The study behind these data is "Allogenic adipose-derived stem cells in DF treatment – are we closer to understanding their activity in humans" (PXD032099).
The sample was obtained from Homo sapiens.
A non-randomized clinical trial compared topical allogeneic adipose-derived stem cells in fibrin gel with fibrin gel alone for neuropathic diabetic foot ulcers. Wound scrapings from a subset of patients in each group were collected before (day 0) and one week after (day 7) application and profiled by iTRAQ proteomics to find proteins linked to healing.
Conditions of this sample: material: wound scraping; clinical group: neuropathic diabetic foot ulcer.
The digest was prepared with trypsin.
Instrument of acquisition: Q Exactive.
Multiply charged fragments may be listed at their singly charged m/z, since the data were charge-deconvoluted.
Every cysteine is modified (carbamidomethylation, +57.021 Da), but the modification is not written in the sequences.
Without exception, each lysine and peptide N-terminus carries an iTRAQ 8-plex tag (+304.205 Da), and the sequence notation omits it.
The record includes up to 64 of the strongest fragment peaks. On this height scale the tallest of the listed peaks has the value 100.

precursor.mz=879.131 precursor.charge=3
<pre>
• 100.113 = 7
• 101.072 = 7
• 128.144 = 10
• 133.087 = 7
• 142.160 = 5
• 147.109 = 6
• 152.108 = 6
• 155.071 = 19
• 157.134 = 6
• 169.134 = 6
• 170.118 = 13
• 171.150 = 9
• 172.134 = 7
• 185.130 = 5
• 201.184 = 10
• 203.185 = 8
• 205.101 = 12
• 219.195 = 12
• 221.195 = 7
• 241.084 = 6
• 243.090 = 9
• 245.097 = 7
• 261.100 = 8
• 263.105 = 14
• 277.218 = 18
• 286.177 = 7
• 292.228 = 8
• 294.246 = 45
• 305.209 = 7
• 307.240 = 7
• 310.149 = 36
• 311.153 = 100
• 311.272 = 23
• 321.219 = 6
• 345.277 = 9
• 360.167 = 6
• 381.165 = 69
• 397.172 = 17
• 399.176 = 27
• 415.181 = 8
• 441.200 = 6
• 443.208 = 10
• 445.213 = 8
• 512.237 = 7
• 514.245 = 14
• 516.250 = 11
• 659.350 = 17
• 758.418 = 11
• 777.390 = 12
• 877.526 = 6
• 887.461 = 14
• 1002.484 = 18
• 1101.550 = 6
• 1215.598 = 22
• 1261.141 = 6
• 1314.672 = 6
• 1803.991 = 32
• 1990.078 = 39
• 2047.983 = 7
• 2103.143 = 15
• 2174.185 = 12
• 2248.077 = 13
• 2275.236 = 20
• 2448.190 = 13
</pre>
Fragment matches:
| m/z | ion |
|---|---|
| 758.418 | y8 |
| 887.461 | y9 |
| 1314.672 | y13 |
| 1990.078 | b15 |
| 101.072 | imm. Q |
Assignment: FAQLELSRAGLEQELEAGVGGR via the M+1 peak
Estimated probability: 0.50
Precursor neutral mass: 2634.371 Da (M+1 peak)